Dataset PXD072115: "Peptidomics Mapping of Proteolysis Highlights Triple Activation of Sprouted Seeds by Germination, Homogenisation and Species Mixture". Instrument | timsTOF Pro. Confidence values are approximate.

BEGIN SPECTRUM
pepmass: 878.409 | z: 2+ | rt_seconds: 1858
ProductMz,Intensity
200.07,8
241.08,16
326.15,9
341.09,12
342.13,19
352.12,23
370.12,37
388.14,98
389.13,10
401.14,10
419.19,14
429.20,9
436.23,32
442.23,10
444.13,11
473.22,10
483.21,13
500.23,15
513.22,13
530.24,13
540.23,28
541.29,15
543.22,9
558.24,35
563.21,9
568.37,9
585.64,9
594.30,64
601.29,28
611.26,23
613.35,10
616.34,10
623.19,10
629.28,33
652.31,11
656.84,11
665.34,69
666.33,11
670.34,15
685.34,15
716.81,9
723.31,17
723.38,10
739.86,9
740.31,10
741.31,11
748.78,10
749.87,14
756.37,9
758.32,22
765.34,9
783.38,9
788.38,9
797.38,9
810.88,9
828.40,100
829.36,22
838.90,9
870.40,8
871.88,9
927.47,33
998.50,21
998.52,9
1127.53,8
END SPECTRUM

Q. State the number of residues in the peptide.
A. 16 residues long.

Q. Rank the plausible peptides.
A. EEELGAEAVYAGTNFR
Confidence: near certain, 99%

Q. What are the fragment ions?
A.
828.40	y_7
388.14	b_3
665.34	y_6
594.30	y_5
370.12	b_3-H2O
558.24	b_5
629.28	b_6
927.47	y_8
436.23	y_3
540.23	b_5-H2O
601.29	a_6
611.26	b_6-H2O
829.36	b_8
758.32	b_7
998.50	y_9
241.08	b_2-H2O
530.24	a_5
483.21	b_4-H2O
740.31	b_7-H2O
429.20	int(EELG)

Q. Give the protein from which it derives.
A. phosphopyruvate hydratase (LOC101497047, A0A3Q7XWI9, Cicer arietinum), residues 423 to 438.

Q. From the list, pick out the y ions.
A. y3, y5, y6, y7, y8 and y9.